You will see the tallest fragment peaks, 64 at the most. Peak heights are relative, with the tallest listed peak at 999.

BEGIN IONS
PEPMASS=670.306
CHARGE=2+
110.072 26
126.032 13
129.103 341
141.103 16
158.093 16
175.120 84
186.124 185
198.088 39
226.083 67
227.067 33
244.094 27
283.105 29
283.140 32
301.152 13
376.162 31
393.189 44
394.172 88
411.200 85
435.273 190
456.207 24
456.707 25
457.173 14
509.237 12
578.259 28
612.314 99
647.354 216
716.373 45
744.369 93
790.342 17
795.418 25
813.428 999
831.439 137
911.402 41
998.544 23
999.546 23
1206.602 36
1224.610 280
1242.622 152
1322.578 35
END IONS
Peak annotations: y1 +R 175.120, y3 +FL 435.273, y5 +PD 647.354, y7 +PS(+79.97) 911.402, y7^2 456.207, b2 +QD 244.094, y1-NH3 158.093, y6-H3PO4 716.373, y7-H3PO4 813.428, y9-H3PO4 998.544, b2-H2O 226.083, b2-NH3 227.067, b3-H2O 283.105, b4-H2O 411.200, b5-NH3 509.237, int GK 186.124, int DGK 301.152, y7^2+i 456.707, y9-H3PO4+i 999.546
Candidates: {"QDGKPS(+79.97)PDFLR": "99%"}
Modified residues: phosphorylation on S6 | Chemical formula: C55H87N16O21P | Monoisotopic mass: 1338.5969 Da | Share of listed intensity explained: 58% | Backbone bonds with an ion: 5 of 10 | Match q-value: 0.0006 | Precursor neutral mass: 1338.597 Da | Residues the ladder does not order: Q1-D2, G3-K4, P5-S6, P7-D8, F9-L10

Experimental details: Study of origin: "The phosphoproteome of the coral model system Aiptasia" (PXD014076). Organism: Exaiptasia diaphana. The sample: material: whole anemones; extract: TiO2 phosphopeptide enrichment after high pH fractionation. Peptides were produced with trypsin as the protease. Processing: isotope clusters collapsed and converted to charge 1; other peaks left as measured.